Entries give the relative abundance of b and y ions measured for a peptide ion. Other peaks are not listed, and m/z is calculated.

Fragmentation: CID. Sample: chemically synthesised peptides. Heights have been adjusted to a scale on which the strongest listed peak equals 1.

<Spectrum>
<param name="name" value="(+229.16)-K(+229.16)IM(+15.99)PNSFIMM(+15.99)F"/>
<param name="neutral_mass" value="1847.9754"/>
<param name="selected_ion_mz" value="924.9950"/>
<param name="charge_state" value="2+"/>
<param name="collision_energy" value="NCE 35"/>
<moz>313.122 444.162 557.246 573.341 587.428 646.875 700.512 703.418 768.938 791.347 842.455 847.548 1002.442 1058.643 1145.675 1149.478 1292.744 1405.828 1536.868</moz>
<int>0.03 0.10 0.02 0.05 0.08 0.26 0.10 0.55 0.60 0.02 1.00 0.19 0.08 0.03 0.03 0.02 0.06 0.13 0.05</int>
<label>"y(2)" "y(3)" "y(4)" "b(6)^2+" "b(1)" "b(7)^2+" "b(2)" "b(8)^2+" "b(9)^2+" "y(6)" "b(10)^2+" "b(3)" "y(8)" "b(5)" "b(6)" "y(9)" "b(7)" "b(8)" "b(9)"</label>
</Spectrum>

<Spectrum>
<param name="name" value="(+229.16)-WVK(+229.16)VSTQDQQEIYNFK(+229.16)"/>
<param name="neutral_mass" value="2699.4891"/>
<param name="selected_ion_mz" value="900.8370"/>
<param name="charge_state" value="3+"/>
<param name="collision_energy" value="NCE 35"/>
<moz>376.276 416.250 436.792 486.326 515.318 523.344 529.842 580.366 637.387 644.395 701.908 765.938 800.450 821.917 829.967 872.576 913.534 914.968 951.030 971.644 1032.562 1042.577 1058.676 1089.583 1093.597 1143.131 1159.724 1163.118 1170.636 1287.782 1298.694 1402.809 1413.721 1530.868 1541.780 1642.827 1729.859</moz>
<int>0.10 0.06 0.08 0.06 0.06 0.14 0.07 0.06 0.26 0.14 1.00 0.25 0.61 0.03 0.57 0.18 0.21 0.08 0.57 0.08 0.21 0.20 0.05 0.19 0.09 0.12 0.02 0.11 0.08 0.03 0.17 0.07 0.04 0.03 0.01 0.02 0.02</int>
<label>"y(1)" "b(1)" "b(3)^2+" "b(4)^2+" "b(2)" "y(2)" "b(5)^2+" "b(6)^2+" "y(3)" "b(7)^2+" "b(8)^2+" "b(9)^2+" "y(4)" "y(11)^2+" "b(10)^2+" "b(3)" "y(5)" "y(13)^2+" "b(12)^2+" "b(4)" "b(13)^2+" "y(6)" "b(5)" "b(14)^2+" "y(14)^2+" "y(15)^2+" "b(6)" "b(15)^2+" "y(7)" "b(7)" "y(8)" "b(8)" "y(9)" "b(9)" "y(10)" "y(11)" "y(12)"</label>
</Spectrum>

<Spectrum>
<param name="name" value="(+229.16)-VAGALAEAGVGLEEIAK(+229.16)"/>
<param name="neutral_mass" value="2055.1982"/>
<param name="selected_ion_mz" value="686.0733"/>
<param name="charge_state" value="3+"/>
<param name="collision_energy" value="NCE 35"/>
<moz>329.239 376.276 447.313 457.297 494.797 528.334 544.332 560.397 572.842 608.361 641.418 672.882 712.456 800.461 818.482 828.972 841.498 912.535 931.566 969.557 988.588 1068.625 1125.646 1215.715 1238.731</moz>
<int>0.02 0.74 0.50 0.02 0.01 0.03 0.02 0.13 0.03 0.02 0.04 0.03 0.03 0.02 0.08 0.01 1.00 0.06 0.02 0.04 0.04 0.11 0.02 0.02 0.03</int>
<label>"b(1)" "y(1)" "y(2)" "b(3)" "y(7)^2+" "b(4)" "y(8)^2+" "y(3)" "y(9)^2+" "y(10)^2+" "b(5)" "y(11)^2+" "b(6)" "y(14)^2+" "y(5)" "y(15)^2+" "b(7)" "b(8)" "y(6)" "b(9)" "y(7)" "b(10)" "b(11)" "y(10)" "b(12)"</label>
</Spectrum>

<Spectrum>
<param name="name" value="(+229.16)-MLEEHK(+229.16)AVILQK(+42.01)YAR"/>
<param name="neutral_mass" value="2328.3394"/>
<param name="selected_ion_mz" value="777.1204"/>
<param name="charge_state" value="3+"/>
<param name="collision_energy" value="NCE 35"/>
<moz>246.156 361.211 409.219 410.737 435.223 467.279 474.295 552.332 579.325 603.337 613.852 649.371 698.905 707.383 730.961 732.380 799.491 811.989 820.468 864.012 869.439 928.533 933.552 961.071 985.075 1032.620 1042.603 1078.121 1103.657 1226.697 1396.802 1460.915</moz>
<int>0.03 0.14 0.03 0.01 0.03 0.03 0.23 0.02 0.11 0.33 0.39 0.61 0.89 0.17 0.24 0.55 1.00 0.21 0.34 0.45 0.18 0.25 0.36 0.18 0.54 0.23 0.26 0.27 0.30 0.05 0.18 0.01</int>
<label>"y(2)" "b(1)" "y(3)" "y(6)^2+" "b(5)^2+" "y(7)^2+" "b(2)" "y(9)^2+" "y(4)" "b(3)" "b(6)^2+" "b(7)^2+" "b(8)^2+" "y(5)" "y(10)^2+" "b(4)" "y(11)^2+" "b(10)^2+" "y(6)" "y(12)^2+" "b(5)" "y(13)^2+" "y(7)" "b(12)^2+" "y(14)^2+" "y(8)" "b(13)^2+" "b(14)^2+" "y(9)" "b(6)" "b(8)" "y(10)"</label>
</Spectrum>

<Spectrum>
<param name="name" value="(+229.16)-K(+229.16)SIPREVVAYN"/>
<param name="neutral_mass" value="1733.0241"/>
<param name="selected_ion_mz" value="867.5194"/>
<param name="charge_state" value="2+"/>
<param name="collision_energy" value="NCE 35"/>
<moz>466.230 520.853 585.374 587.428 634.908 674.460 684.442 694.341 719.961 787.544 801.493 850.442 884.597 947.495 1040.698 1060.579 1147.611 1169.741 1268.809 1367.877 1438.915</moz>
<int>0.02 0.05 0.10 0.17 0.15 0.08 0.16 0.01 0.37 0.39 1.00 0.32 0.01 0.10 0.02 0.02 0.08 0.02 0.01 0.02 0.03</int>
<label>"y(4)" "b(5)^2+" "b(6)^2+" "b(1)" "b(7)^2+" "b(2)" "b(8)^2+" "y(6)" "b(9)^2+" "b(3)" "b(10)^2+" "y(7)" "b(4)" "y(8)" "b(5)" "y(9)" "y(10)" "b(6)" "b(7)" "b(8)" "b(9)"</label>
</Spectrum>

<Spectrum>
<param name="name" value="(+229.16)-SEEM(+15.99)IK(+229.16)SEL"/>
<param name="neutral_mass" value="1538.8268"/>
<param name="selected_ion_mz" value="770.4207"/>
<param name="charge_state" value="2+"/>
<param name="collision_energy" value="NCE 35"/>
<moz>317.202 446.245 547.802 575.287 596.836 640.352 704.873 705.434 722.323 818.518 835.407 965.554 1094.596 1223.639</moz>
<int>0.10 0.41 0.13 0.59 0.25 0.11 0.88 1.00 0.10 0.18 0.14 0.19 0.19 0.07</int>
<label>"b(1)" "b(2)" "y(7)^2+" "b(3)" "b(6)^2+" "b(7)^2+" "b(8)^2+" "y(4)" "b(4)" "y(5)" "b(5)" "y(6)" "y(7)" "y(8)"</label>
</Spectrum>

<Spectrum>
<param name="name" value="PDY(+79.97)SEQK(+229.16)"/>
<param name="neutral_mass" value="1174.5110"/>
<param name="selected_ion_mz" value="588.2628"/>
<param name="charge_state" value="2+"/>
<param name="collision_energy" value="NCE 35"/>
<moz>213.087 376.276 456.117 482.223 504.334 539.736 543.149 633.377 672.191 720.409 800.250 963.439 1078.466</moz>
<int>0.15 1.00 0.48 0.06 0.84 0.50 0.26 0.34 0.39 0.55 0.24 0.42 0.14</int>
<label>"b(2)" "y(1)" "b(3)" "y(5)^2+" "y(2)" "y(6)^2+" "b(4)" "y(3)" "b(5)" "y(4)" "b(6)" "y(5)" "y(6)"</label>
</Spectrum>

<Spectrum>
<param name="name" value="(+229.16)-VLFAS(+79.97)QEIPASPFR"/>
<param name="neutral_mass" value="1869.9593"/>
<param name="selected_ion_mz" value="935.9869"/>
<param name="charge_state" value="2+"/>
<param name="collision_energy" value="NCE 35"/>
<moz>322.187 329.239 394.227 419.240 442.323 458.748 506.272 522.777 577.309 589.391 606.276 641.795 660.428 674.362 715.329 771.871 787.446 827.427 916.489 955.485 1044.547 1084.528 1197.612 1211.546 1282.583 1294.665 1365.702 1429.651 1452.734 1542.735 1696.855</moz>
<int>0.04 0.09 0.02 0.10 0.36 0.12 0.13 0.06 0.09 0.24 0.06 0.07 0.31 1.00 0.18 0.73 0.46 0.18 0.53 0.12 0.32 0.20 0.56 0.08 0.21 0.06 0.10 0.08 0.02 0.07 0.13</int>
<label>"y(2)" "b(1)" "y(7)^2+" "y(3)" "b(2)" "y(8)^2+" "y(4)" "y(9)^2+" "y(5)" "b(3)" "y(10)^2+" "y(11)^2+" "b(4)" "y(6)" "y(12)^2+" "y(13)^2+" "y(7)" "b(5)" "y(8)" "b(6)" "y(9)" "b(7)" "b(8)" "y(10)" "y(11)" "b(9)" "b(10)" "y(12)" "b(11)" "y(13)" "b(13)"</label>
</Spectrum>

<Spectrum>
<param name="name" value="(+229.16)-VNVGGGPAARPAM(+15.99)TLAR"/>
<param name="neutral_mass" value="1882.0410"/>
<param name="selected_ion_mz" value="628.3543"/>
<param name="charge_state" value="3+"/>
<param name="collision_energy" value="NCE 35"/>
<moz>443.282 554.825 607.323 712.388 713.414 762.911 775.413 777.912 819.453 854.972</moz>
<int>0.01 0.04 1.00 0.01 0.03 0.01 0.02 0.02 0.02 0.03</int>
<label>"b(2)" "b(10)^2+" "y(5)" "b(13)^2+" "b(6)" "b(14)^2+" "y(7)" "y(16)^2+" "b(15)^2+" "b(16)^2+"</label>
</Spectrum>

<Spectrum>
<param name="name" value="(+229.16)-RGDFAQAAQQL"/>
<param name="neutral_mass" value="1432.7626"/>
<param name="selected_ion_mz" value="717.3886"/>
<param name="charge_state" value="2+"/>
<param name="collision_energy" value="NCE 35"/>
<moz>260.160 386.271 388.219 443.293 452.746 459.256 488.264 523.783 530.293 558.320 587.812 651.841 658.352 705.388 776.425 876.457 904.484 975.521 1046.558 1048.506 1174.617</moz>
<int>0.02 0.06 0.02 0.02 0.09 0.01 0.15 0.18 0.04 0.25 0.44 1.00 0.04 0.04 0.07 0.07 0.14 0.13 0.20 0.03 0.19</int>
<label>"y(2)" "b(1)" "y(3)" "b(2)" "b(6)^2+" "y(4)" "b(7)^2+" "b(8)^2+" "y(5)" "b(3)" "b(9)^2+" "b(10)^2+" "y(6)" "b(4)" "b(5)" "y(8)" "b(6)" "b(7)" "b(8)" "y(10)" "b(9)"</label>
</Spectrum>

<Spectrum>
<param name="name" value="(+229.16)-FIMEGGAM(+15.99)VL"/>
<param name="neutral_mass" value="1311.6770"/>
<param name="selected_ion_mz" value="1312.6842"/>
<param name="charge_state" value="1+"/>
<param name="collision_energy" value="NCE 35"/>
<moz>377.239 490.323 621.363 692.328 750.406 807.427 823.369 864.449 935.486 936.453 1082.521 1181.590</moz>
<int>0.03 0.13 0.17 0.02 0.45 0.17 0.02 0.27 0.64 0.04 0.61 1.00</int>
<label>"b(1)" "b(2)" "b(3)" "y(7)" "b(4)" "b(5)" "y(8)" "b(6)" "b(7)" "y(9)" "b(8)" "b(9)"</label>
</Spectrum>

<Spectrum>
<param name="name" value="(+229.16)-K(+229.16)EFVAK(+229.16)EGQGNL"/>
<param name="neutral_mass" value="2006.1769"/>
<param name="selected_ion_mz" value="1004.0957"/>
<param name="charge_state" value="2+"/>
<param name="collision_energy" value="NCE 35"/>
<moz>587.428 695.955 716.471 760.476 788.987 853.016 863.539 881.527 938.548 962.608 974.547 1033.645 1045.584 1144.652 1291.721 1390.903 1420.763 1519.945</moz>
<int>0.24 0.48 0.29 0.93 0.24 0.90 0.22 0.21 1.00 0.36 0.28 0.22 0.36 0.14 0.33 0.09 0.26 0.03</int>
<label>"b(1)" "b(6)^2+" "b(2)" "b(7)^2+" "b(8)^2+" "b(9)^2+" "b(3)" "b(10)^2+" "b(11)^2+" "b(4)" "y(7)" "b(5)" "y(8)" "y(9)" "y(10)" "b(6)" "y(11)" "b(7)"</label>
</Spectrum>

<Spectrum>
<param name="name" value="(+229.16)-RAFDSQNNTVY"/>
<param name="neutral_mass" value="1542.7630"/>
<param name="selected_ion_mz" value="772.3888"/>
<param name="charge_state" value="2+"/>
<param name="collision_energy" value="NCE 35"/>
<moz>386.271 457.308 467.751 524.772 581.794 604.377 610.283 632.318 681.852 719.404 806.436 825.374 934.494 1048.537 1162.580 1263.628 1362.696</moz>
<int>0.03 0.01 0.02 0.04 0.18 0.02 0.28 0.44 1.00 0.48 0.01 0.06 0.04 0.03 0.04 0.03 0.01</int>
<label>"b(1)" "b(2)" "b(6)^2+" "b(7)^2+" "b(8)^2+" "b(3)" "y(5)" "b(9)^2+" "b(10)^2+" "b(4)" "b(5)" "y(7)" "b(6)" "b(7)" "b(8)" "b(9)" "b(10)"</label>
</Spectrum>

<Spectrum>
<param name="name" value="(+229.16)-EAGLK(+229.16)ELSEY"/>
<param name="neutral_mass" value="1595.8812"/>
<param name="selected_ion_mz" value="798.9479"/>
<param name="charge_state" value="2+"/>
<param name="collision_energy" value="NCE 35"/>
<moz>359.213 430.250 479.310 487.271 543.832 600.355 643.890 708.411 957.613 997.540 1086.656 1110.624 1167.646 1199.740 1238.683 1286.772</moz>
<int>0.12 0.05 0.13 0.06 0.54 0.37 0.35 1.00 0.03 0.07 0.02 0.03 0.08 0.01 0.13 0.01</int>
<label>"b(1)" "b(2)" "b(5)^2+" "b(3)" "b(6)^2+" "b(4)" "b(8)^2+" "b(9)^2+" "b(5)" "y(6)" "b(6)" "y(7)" "y(8)" "b(7)" "y(9)" "b(8)"</label>
</Spectrum>